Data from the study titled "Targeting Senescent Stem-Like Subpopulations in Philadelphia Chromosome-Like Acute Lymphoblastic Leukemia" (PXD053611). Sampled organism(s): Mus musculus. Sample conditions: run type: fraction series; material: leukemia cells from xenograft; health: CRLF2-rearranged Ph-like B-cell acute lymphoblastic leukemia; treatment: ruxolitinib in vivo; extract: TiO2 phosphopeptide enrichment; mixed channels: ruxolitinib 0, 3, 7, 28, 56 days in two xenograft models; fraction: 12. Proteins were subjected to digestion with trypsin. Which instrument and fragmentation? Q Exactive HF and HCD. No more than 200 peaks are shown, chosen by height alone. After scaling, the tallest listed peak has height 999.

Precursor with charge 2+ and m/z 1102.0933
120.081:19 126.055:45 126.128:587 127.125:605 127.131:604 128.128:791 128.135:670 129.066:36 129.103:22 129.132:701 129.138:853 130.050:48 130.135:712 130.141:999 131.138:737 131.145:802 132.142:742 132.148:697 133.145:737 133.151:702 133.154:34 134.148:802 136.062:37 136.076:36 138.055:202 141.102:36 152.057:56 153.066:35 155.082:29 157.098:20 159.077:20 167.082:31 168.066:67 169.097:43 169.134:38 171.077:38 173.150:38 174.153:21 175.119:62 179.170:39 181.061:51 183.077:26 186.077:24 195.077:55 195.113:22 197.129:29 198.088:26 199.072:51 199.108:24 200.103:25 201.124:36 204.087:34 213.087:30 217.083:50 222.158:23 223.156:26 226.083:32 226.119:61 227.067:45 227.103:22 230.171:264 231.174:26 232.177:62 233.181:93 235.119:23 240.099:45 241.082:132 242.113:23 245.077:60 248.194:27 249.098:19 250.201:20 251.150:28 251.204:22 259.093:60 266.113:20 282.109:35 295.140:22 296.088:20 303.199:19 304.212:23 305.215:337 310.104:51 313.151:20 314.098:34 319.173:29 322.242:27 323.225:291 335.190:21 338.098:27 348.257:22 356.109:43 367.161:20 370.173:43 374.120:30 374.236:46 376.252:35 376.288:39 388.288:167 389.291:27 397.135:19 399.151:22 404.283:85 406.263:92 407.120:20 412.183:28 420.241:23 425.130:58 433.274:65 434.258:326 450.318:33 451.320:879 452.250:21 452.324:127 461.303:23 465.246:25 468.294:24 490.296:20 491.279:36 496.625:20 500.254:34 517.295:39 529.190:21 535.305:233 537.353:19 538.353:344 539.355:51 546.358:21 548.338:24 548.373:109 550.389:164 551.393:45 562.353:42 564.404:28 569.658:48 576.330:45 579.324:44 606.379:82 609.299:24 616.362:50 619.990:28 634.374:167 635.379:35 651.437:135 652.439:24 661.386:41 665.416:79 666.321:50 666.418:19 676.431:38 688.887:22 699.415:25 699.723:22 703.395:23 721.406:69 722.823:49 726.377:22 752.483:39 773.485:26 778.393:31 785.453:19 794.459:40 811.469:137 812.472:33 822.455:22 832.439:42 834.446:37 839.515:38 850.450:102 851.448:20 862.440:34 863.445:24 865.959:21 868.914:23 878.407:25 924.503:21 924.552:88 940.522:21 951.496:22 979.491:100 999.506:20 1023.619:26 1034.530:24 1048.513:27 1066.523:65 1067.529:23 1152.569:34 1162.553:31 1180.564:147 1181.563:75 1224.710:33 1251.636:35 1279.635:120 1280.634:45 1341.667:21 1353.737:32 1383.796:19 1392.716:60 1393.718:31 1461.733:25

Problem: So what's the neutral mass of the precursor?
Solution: From (m/z − 1.00728) × 2 we get 2202.172 Da.

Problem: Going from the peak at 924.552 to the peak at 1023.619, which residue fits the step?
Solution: A residue mass of 99.068, that of valine (V), matches the observed gap of 99.067.

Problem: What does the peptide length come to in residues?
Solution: Length: 14 residues.

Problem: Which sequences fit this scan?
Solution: (tmtpro)-ETVSEESNVLC(cam)LSK(tmtpro) [almost certain, 99%]

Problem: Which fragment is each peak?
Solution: 451.320 is y1; 538.353 is y2; 651.437 is y3; 811.469 is y4; 924.552 is y5; 1023.619 is y6; 1353.737 is y9; 434.258 is b1; 535.305 is b2; 634.374 is b3; 721.406 is b4; 850.450 is b5; 979.491 is b6; 1066.523 is b7; 1180.564 is b8; 1279.635 is b9; 1392.716 is b10; 517.295 is b2-18; 616.362 is b3-18; 703.395 is b4-18; 832.439 is b5-18; 1048.513 is b7-18; 1162.553 is b8-18; 406.263 is a1; 606.379 is a3; 822.455 is a5; 951.496 is a6; 1152.569 is a8; 1251.636 is a9; 199.072 is internal SE-18; 201.124 is internal TV; 217.083 is internal SE; 241.082 is internal EE-18; 259.093 is internal EE; 305.215 is whole tag; 126.128 is reporter; 127.125 is reporter; 127.131 is reporter; 128.128 is reporter; 128.135 is reporter; 129.132 is reporter; 129.138 is reporter; 130.135 is reporter; 130.141 is reporter; 131.138 is reporter; 131.145 is reporter; 132.142 is reporter; 132.148 is reporter; 133.145 is reporter; 133.151 is reporter; 133.154 is reporter; 134.148 is reporter; 452.324 is y1 M+1; 539.355 is y2 M+1; 635.379 is b3 M+1; 652.439 is y3 M+1; 812.472 is y4 M+1; 851.448 is b5 M+1; 1067.529 is b7 M+1; 1181.563 is b8 M+1; 1280.634 is b9 M+1; 1393.718 is b10 M+1

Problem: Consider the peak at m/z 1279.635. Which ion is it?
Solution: m/z 1279.635 corresponds to b9, i.e. the first 9 residues (ETVSEESNV), charge 1+.